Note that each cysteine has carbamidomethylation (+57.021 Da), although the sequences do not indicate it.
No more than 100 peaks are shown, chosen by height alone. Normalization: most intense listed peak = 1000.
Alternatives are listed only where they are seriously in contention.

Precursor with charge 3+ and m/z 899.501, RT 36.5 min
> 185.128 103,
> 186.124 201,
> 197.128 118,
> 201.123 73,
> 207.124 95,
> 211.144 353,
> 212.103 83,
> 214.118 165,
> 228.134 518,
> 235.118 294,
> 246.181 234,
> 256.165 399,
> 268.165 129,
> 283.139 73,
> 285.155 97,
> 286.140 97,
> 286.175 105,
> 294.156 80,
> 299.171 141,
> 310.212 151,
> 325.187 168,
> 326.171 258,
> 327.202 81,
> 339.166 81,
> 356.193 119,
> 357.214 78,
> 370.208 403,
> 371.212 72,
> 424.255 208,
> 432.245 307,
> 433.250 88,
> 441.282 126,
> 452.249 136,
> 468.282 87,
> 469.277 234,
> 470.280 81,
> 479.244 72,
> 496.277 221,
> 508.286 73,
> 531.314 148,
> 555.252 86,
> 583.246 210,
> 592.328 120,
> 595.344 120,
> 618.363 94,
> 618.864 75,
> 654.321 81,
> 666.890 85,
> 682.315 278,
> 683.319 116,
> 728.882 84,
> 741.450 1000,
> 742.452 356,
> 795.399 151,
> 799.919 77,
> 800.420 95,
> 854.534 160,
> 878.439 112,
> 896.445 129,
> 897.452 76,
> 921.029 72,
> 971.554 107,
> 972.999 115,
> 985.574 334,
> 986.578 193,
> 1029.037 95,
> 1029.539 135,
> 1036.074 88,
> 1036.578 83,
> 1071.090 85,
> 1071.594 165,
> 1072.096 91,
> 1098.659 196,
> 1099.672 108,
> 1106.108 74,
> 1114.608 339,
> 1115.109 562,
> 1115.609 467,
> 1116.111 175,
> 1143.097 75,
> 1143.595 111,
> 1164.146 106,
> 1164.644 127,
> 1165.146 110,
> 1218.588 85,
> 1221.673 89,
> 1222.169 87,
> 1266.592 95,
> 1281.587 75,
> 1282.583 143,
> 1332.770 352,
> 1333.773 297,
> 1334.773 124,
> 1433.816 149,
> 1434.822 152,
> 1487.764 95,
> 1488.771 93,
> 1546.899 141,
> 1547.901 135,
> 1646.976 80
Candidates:
  AALNVSAETGHVITPHIMIPLVGEVK: secure, 99%
Elemental formula: C121H202N32O35S
Monoisotopic mass: 2695.4731 Da
Matched intensity: 61%
Backbone bonds with an ion: 15 of 25
Assigned peaks: y2 (246.181), b3 (256.165), int VGE (286.140), int GHV (294.156), int ALN (299.171), int PLV (310.212), int LNV (327.202), y3-H2O (357.214), b4 (370.208), b4 M+1 (371.212), y4 (432.245), y4 M+1 (433.250), a5 (441.282), b5-NH3 (452.249), b5 (469.277), b5 M+1 (470.280), int PHIM (479.244), int PLVGE (496.277), y5 (531.314), int PHIMI (592.328), int PLVGEV (595.344), y11 2+ (618.363), y11 2+ M+1 (618.864), y12 2+ (666.890), y7 (741.450), y7 M+1 (742.452), b16 2+ (799.919), b16 2+ M+1 (800.420), y8 (854.534), b10-H2O (896.445), b10-H2O M+1 (897.452), y9 (985.574), y9 M+1 (986.578), y20 2+ (1071.090), y20 2+ M+1 (1071.594), y20 2+ M+2 (1072.096), y10 (1098.659), y10 M+1 (1099.672), y21 2+ (1114.608), y21 2+ M+1 (1115.109), y21 2+ M+2 (1115.609), y21 2+ M+3 (1116.111), y22 2+ (1164.146), y22 2+ M+1 (1164.644), y22 2+ M+2 (1165.146), y12 (1332.770), y12 M+1 (1333.773), y12 M+2 (1334.773), y13 (1433.816), y13 M+1 (1434.822), y14 (1546.899), y14 M+1 (1547.901)

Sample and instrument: The peptides result from digestion with trypsin. Which instrument and fragmentation? Q Exactive and HCD.